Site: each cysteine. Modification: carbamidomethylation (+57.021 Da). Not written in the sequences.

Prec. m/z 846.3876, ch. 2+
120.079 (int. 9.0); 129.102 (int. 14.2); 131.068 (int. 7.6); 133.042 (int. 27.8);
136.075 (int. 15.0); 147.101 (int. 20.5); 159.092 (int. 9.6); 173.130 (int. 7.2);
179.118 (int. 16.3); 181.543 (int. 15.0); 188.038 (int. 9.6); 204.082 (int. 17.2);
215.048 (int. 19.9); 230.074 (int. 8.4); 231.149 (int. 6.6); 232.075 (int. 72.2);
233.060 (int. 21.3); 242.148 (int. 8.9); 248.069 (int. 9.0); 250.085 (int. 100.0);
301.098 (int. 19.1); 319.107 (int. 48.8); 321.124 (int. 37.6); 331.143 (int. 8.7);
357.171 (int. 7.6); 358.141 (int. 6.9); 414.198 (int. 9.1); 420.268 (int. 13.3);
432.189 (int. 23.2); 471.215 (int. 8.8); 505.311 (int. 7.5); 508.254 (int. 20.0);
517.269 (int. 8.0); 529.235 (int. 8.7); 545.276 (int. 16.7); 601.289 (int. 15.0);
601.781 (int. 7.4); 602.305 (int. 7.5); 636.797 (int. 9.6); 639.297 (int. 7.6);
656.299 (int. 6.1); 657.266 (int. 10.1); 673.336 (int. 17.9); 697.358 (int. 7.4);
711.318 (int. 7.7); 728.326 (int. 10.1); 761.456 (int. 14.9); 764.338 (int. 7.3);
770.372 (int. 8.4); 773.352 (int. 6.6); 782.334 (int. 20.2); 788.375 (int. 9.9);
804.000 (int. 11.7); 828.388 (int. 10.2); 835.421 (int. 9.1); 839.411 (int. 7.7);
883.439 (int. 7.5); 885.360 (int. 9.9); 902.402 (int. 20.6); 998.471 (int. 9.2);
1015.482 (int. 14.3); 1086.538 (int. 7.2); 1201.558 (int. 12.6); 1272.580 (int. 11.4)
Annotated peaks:
- 250.09: y2 +CA
- 321.12: y3 +A
- 248.07: b2 +CS
- 319.11: b3 +A
- 432.19: b4 +L
- 545.28: b5 +L
- 673.34: b6 +Q
- 788.38: b7 +D
- 902.40: b8 +N
- 1015.48: b9 +I
- 1086.54: b10 +A
- 1201.56: b11 +D
- 1272.58: b12 +A
- 232.08: y2-H2O
- 301.10: b3-H2O
- 656.30: b6-NH3
- 885.36: b8-NH3
- 998.47: b9-NH3
- 133.04: a1
- 242.15: internal LQ
- 331.14: internal VAC
- 414.20: internal DNIA
Rank 1: CSALLQDNIADAVACA - secure
Formula: C68H114N20O26S2
Calculated monoisotopic mass: 1690.7655 Da
Intensity explained: 52%
Backbone bonds with an ion: 13 of 15
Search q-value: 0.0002
Organism: Homo sapiens
Neutral mass: 1690.761 Da
Stretches of unproven order: C1-S2, C15-A16

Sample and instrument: In terms of species, the sample is from Homo sapiens. Experimental condition: material: tear fluid; extract: endogenous peptides (10 kDa filtrate). Digestion: none; peptides measured without protease treatment. The measurements used Orbitrap Eclipse as the mass spectrometer and HCD for fragmentation.